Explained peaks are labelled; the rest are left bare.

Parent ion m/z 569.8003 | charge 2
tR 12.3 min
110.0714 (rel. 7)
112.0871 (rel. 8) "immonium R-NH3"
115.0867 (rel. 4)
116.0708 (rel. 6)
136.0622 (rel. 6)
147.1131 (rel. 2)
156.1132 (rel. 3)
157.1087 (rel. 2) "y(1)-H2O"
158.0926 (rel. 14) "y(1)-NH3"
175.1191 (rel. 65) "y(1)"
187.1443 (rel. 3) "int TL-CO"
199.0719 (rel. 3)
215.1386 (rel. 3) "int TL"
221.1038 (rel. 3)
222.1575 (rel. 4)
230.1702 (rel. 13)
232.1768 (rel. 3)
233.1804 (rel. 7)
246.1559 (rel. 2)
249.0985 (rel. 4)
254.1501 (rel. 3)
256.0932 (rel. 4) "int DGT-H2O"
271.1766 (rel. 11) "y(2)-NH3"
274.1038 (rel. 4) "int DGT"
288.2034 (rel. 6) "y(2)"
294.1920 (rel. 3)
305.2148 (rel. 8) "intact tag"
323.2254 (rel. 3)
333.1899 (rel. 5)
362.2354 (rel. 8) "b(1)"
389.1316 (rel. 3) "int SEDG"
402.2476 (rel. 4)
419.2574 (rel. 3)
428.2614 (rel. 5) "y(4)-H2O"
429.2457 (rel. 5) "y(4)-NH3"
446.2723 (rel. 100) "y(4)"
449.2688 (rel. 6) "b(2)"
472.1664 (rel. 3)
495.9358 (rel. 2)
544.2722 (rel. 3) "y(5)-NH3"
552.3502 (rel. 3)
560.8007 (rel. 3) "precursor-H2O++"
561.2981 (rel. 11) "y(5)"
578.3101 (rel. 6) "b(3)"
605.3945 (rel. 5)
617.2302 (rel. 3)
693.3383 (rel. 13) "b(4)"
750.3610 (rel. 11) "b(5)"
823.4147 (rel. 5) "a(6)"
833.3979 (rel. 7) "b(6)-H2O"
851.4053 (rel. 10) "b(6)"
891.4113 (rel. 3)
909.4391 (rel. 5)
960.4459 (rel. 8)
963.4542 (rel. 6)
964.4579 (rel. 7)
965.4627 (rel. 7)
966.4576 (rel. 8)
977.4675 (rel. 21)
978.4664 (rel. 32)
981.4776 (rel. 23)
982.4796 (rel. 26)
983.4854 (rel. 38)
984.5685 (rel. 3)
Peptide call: (+304.21)-GSEDGTLR
Confidence: 99%
Modifications: a TMTpro tag on the N-terminus
Chemical formula: C40[13C]7H80N12[15N]2O18
Theoretical neutral mass: 1137.5951 Da
Intensity explained: 53%
Cleavages seen: 7 of 7
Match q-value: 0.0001
From protein: Serine-threonine kinase receptor-associated protein (STRAP, Q9Y3F4)
Protein positions: 283-290
Organism: Homo sapiens
Specificity: one end was not made by the enzyme
Residues the ladder does not order: none

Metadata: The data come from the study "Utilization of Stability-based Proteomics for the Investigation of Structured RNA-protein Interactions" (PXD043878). The sample comes from Homo sapiens. The sample: strain: LNCaP; material: nuclear lysate. Peptides were generated by digestion with trypsin. Spectra were recorded on Orbitrap Exploris 480 using HCD fragmentation.